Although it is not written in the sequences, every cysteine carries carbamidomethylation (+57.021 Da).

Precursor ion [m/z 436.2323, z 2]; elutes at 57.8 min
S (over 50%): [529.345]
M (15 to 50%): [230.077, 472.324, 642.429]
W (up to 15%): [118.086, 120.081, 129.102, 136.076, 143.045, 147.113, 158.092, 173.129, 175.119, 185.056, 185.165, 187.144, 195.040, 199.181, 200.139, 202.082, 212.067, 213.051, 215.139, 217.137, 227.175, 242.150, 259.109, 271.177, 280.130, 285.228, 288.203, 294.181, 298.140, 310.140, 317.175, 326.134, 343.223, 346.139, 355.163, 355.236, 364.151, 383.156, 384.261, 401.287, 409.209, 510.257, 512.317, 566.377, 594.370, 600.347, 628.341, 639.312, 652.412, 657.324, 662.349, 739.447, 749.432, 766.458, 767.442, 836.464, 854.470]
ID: TIFTDFK
Estimated confidence: probable, 90%
Modifications: none
Formula: C42H62N8O12
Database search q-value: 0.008
Order taken from the database: T1-I2
Fragment annotation: [(147.113, "y1"), (294.181, "y2"), (409.209, "y3"), (510.257, "y4"), (657.324, "y5"), (215.139, "b2"), (129.102, "y1-H2O"), (639.312, "y5-H2O"), (187.144, "a2"), (120.081, "F immonium")]

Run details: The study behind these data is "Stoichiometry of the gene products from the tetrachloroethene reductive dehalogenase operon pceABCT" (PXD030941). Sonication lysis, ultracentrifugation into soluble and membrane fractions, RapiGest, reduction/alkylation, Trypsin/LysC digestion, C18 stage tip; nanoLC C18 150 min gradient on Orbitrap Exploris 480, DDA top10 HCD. Digest: trypsin. The instrument used was Orbitrap Exploris 480.